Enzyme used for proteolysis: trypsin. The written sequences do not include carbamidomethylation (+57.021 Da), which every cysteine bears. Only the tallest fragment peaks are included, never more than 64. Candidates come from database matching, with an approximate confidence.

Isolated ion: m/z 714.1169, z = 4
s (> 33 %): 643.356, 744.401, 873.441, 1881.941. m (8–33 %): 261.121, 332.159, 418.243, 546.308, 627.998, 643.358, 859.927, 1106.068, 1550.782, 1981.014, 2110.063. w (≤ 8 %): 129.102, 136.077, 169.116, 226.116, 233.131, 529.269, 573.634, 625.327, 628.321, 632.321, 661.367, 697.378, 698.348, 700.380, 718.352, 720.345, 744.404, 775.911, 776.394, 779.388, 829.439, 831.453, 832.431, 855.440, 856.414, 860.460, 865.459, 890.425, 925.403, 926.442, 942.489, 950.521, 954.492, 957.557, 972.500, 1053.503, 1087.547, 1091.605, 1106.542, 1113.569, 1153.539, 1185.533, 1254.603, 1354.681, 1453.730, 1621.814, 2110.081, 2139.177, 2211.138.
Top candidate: YPAPVTSLKPRPDGTWDVETPQGSVR (confidence 90%)
Chemical formula: C127H197N35O40
Bond coverage: 11 of 25
Observed mass: 2852.438 Da
Stretches of unproven order: Y1-P2, P4-L8, P10-W16, G23-R26
Fragment matches: y4 418.24; y5 546.31; y6 643.36; y7 744.40; y8 873.44; y9 972.50; y10 1087.55; b2 261.12; b3 332.16; b8 829.44; b9 957.56; b17 1881.94; b17³⁺ 628.00; b18 1981.01; b19 2110.06; b20 2211.14; b20²⁺ 1106.07; y5-NH3 529.27; y6-H2O 625.33; y8-H2O 855.44; y8-NH3 856.41; y9-H2O 954.49; y11-H2O²⁺ 628.32; b7-H2O 698.35; a2 233.13; internal-PQ 226.12; immonium Y 136.08